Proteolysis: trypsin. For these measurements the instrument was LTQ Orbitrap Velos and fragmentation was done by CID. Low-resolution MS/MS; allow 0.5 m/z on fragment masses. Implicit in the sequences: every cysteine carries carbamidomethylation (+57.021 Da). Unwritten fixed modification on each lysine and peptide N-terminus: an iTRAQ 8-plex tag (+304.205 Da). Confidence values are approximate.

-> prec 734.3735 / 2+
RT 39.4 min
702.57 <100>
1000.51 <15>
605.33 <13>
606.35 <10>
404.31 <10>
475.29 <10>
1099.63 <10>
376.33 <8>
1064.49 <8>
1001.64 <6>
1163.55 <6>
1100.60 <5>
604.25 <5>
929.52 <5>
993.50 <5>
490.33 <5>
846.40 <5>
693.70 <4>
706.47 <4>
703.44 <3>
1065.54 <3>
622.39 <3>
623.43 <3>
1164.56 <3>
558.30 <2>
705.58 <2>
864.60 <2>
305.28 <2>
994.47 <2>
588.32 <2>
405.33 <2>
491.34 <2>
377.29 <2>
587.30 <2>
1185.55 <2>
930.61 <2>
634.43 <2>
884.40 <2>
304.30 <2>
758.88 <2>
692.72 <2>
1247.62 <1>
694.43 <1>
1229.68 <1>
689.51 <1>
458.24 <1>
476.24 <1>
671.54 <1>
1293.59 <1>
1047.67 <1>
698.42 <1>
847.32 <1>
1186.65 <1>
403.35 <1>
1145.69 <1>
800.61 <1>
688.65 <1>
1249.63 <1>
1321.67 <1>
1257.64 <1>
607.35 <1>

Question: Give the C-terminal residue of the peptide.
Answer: Arginine (R)

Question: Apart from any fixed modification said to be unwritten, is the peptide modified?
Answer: Yes. Reportable: oxidation on M3.

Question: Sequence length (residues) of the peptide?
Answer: Number of residues: 10.

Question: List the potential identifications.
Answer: VAM[Oxidation]LEENGER
ID confidence: confident

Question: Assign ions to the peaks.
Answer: [(376.33, "a1+"), (404.31, "b1+"), (405.33, "b1+ 13C"), (475.29, "b2+ or y4+"), (604.25, "y5+"), (605.33, "b3-NH3+"), (622.39, "b3+"), (1064.49, "y9+"), (1065.54, "y9+ 13C"), (1164.56, "b8+")]

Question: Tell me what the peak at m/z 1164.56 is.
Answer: The peak at m/z 1164.56 is b8+: the first 8 residues (VAMLEENG), charge 1+.

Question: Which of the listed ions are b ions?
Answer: b1, b3 and b8.

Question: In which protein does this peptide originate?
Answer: NudC domain containing 3 (Nudcd3, A0A8I6A4I4, Rattus norvegicus), residues 228 to 237.

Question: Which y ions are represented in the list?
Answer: y5 and y9.